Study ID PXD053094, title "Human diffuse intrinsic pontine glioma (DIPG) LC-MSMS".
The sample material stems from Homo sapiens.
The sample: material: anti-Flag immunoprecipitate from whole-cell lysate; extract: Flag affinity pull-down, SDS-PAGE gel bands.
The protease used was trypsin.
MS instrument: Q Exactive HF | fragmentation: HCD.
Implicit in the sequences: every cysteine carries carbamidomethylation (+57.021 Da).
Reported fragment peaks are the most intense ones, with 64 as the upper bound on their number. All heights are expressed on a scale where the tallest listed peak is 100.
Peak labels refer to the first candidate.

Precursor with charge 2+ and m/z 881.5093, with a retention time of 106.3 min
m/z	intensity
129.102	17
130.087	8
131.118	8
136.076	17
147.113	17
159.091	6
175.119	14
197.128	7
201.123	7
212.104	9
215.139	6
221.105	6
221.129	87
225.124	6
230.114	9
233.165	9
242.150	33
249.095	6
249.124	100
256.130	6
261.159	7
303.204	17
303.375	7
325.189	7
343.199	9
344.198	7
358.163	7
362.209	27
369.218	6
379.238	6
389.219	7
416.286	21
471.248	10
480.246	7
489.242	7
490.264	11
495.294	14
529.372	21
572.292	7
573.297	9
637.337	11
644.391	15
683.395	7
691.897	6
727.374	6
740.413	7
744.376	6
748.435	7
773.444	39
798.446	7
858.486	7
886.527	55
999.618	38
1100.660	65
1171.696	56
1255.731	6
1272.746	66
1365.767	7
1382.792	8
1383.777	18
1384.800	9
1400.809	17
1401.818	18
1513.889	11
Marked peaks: {"y1 +K": 147.113, "y3 +GV": 303.204, "y4 +L": 416.286, "y5 +I": 529.372, "y7 +ED": 773.444, "y8 +I": 886.527, "y9 +L": 999.618, "y10 +T": 1100.660, "y11 +A": 1171.696, "y12 +T": 1272.746, "y13 +Q": 1400.809, "y14 +L": 1513.889, "b2 +TF": 249.124, "b3 +L": 362.209, "b4 +Q": 490.264, "y1-H2O": 129.102, "y1-NH3": 130.087, "y13-H2O": 1382.792, "y13-NH3": 1383.777, "y13-H2O++": 691.897, "b3-H2O": 344.198, "a2": 221.129, "int. TL-H2O": 197.128, "int. QT-H2O": 212.104, "int. TL": 215.139, "int. QT": 230.114, "int. FL-CO": 233.165, "int. LQ": 242.150, "int. FL": 261.159, "int. LQT-H2O": 325.189, "int. LQT": 343.199, "int. IED": 358.163, "int. FLQ": 389.219, "int. LIED": 471.248, "y13 M+1": 1401.818}
Assignment: TFLQTATLIEDILGVK (prob. 0.99)
Mods: none
Elemental formula: C81H136N18O25
Mass error: +6.6 ppm
Share of listed intensity explained: 78%
Bond coverage: 12 of 15
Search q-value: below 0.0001
Protein: Short transient receptor potential channel 4-associated protein (TRPC4AP, Q8TEL6)
Protein positions: 203-218
Residues whose order the peaks leave open: T1-F2, E10-D11, G14-V15